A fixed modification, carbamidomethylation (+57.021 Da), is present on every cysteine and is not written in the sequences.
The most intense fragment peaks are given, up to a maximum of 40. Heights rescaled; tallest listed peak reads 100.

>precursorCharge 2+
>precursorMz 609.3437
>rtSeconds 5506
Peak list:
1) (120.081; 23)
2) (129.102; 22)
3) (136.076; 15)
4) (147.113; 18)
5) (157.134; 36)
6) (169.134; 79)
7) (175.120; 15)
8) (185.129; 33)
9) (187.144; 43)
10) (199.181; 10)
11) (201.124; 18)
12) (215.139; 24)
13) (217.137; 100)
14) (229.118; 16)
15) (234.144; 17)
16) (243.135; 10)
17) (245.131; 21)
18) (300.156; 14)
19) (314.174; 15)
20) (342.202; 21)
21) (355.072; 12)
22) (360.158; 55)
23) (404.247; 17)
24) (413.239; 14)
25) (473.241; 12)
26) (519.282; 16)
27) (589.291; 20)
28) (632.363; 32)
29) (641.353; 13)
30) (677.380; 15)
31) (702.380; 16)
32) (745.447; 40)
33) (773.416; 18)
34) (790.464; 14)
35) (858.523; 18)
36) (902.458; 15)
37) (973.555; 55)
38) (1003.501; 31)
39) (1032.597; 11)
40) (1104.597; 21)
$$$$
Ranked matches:
1) IMDIIIDAVSK: 0.99
Modified residues: none | Intensity explained: 53% | Backbone bonds with an ion: 9 of 10 | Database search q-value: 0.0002 | Residues the ladder does not order: A8-V9
Ion assignments: 147.113: y1, 234.144: y2, 404.247: y4, 519.282: y5, 632.363: y6, 745.447: y7, 858.523: y8, 973.555: y9, 1104.597: y10, 245.131: b2, 360.158: b3, 473.241: b4, 129.102: y1-H2O, 217.137: a2, 201.124: int(DI-CO), 229.118: int(DI), 300.156: int(IDA), 342.202: int(DII), 413.239: int(IIDA)

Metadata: Sample details: organism: Metallosphaera javensis; material: whole cells; treatment: none (host monoculture). Enzyme used for proteolysis: trypsin. MS2 spectra: HCD, acquired on Orbitrap Exploris 480.